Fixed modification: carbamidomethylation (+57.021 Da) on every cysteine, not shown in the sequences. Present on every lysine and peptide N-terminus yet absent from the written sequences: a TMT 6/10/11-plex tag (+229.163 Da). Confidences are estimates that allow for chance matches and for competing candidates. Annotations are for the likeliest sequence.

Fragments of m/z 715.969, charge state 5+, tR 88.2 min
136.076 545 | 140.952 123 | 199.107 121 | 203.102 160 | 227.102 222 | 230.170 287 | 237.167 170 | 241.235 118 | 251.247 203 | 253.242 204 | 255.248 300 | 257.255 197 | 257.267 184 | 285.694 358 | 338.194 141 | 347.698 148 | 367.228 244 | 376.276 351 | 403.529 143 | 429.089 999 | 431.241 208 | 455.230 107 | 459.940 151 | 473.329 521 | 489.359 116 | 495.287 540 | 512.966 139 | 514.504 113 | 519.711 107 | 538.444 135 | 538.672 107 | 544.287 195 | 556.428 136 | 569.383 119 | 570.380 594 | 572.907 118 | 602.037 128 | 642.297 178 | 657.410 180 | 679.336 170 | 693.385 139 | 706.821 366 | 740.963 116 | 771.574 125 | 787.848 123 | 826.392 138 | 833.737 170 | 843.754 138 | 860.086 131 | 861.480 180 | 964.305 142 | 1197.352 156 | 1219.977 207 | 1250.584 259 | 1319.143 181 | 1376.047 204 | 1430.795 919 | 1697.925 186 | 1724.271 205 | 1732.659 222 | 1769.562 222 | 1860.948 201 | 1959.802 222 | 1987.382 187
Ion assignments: immonium Y 136.076 | tag ion 230.170 | y2(2+) 237.167 | y3(2+) 285.694 | b4-H2O(2+) 338.194 | b1 367.228 | y1 376.276 | b6(2+) 431.241 | y2 473.329 | b2 495.287 | b8(2+) 544.287 | y3 570.380 | y4 657.410 | b4 693.385 | b18(3+) 833.737 | b6 861.480
Best candidate: HQPTPAPEPPQKDDDEEEYVSASPPK
Posterior probability: 0.90
Elemental formula: C149[13C]12H246N35[15N]3O53; Theoretical neutral mass: 3574.8036 Da; Intensity explained: 33%; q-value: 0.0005; Source protein: Death-associated protein (A0A3Q2CCU6); Residues: 30-55; Residues the ladder does not order: P3-T4, P5-A6, P7-E8, P9-E18, Y19-A22

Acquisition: Sample from Cyprinodon variegatus. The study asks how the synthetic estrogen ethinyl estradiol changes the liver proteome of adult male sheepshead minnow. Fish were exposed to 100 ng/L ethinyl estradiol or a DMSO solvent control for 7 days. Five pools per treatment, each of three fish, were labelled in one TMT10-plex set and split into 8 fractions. The sample: run type: fraction series; material: liver; sex: male; TMT mix: 5 ethinyl estradiol 100 ng/L pools and 5 solvent control (DMSO) pools; time: 7 days exposure. Proteolytic enzyme: trypsin. Acquisition was done on LTQ Orbitrap Elite.